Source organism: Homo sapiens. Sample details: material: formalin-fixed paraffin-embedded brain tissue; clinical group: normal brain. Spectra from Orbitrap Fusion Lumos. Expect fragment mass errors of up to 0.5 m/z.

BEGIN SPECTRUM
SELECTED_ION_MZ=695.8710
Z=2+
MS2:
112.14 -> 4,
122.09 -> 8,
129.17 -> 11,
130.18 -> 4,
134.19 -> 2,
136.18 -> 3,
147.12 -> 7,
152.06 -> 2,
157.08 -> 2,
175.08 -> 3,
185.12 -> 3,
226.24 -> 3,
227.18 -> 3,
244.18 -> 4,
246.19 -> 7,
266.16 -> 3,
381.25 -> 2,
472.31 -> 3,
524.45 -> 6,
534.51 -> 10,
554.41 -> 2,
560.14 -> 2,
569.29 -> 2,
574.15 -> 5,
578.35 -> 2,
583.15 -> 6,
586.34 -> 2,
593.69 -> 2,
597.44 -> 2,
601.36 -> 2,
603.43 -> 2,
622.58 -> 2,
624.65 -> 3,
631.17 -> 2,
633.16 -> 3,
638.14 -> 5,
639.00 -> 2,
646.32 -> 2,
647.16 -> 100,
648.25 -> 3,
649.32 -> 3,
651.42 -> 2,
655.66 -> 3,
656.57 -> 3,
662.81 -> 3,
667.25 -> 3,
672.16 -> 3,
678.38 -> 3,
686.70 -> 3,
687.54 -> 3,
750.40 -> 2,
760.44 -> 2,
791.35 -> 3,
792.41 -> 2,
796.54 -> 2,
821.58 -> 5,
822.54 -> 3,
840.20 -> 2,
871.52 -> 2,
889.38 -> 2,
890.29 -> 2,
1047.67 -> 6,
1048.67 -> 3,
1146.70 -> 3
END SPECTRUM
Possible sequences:
  QDVAT[Phospho]VLLLNPK, probability 70%
  something unlisted, probability 30%
Observed mass: 1389.727 Da
Fragment assignments: 647.16 precursor-H3PO4++, 129.17 y1-H2O, 147.12 y1, 1146.70 b11-H3PO4, 796.54 y7, 578.35 b5-NH3